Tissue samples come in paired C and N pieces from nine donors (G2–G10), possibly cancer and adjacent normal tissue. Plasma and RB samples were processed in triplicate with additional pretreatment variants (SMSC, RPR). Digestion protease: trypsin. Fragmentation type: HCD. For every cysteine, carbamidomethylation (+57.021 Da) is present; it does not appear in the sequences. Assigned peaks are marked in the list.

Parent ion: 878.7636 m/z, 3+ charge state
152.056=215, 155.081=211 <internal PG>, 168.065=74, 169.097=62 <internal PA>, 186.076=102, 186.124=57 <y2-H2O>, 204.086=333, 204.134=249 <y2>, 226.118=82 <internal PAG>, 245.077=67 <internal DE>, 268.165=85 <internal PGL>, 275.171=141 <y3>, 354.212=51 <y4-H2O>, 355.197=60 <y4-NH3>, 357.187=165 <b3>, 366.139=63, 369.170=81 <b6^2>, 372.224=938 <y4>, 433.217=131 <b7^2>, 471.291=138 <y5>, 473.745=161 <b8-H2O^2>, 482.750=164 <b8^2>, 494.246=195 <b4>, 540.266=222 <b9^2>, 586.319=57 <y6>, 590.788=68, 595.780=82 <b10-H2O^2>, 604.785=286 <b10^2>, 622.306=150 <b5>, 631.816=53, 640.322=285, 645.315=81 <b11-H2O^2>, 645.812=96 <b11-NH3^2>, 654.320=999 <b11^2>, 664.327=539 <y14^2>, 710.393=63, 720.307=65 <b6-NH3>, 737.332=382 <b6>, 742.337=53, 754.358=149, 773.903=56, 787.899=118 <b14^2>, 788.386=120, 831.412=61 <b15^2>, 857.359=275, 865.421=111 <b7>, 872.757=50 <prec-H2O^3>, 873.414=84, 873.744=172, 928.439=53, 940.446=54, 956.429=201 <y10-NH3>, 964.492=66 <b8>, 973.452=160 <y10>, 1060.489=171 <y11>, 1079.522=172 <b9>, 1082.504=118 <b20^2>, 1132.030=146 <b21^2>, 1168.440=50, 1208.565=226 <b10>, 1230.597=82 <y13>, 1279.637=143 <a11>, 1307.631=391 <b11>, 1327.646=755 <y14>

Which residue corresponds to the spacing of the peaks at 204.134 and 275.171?
Taking the difference yields 71.037, in agreement with alanine (A), residue mass 71.037.

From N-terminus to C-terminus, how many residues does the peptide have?
Peptide length = 25 residues.

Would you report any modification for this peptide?
No reportable modification.

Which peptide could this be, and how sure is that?
RAEHQDKVDEVPGLSGQSDDVPAGK (secure, 99%)

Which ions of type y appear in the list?
y2, y3, y4, y5, y6, y10, y11, y13 and y14.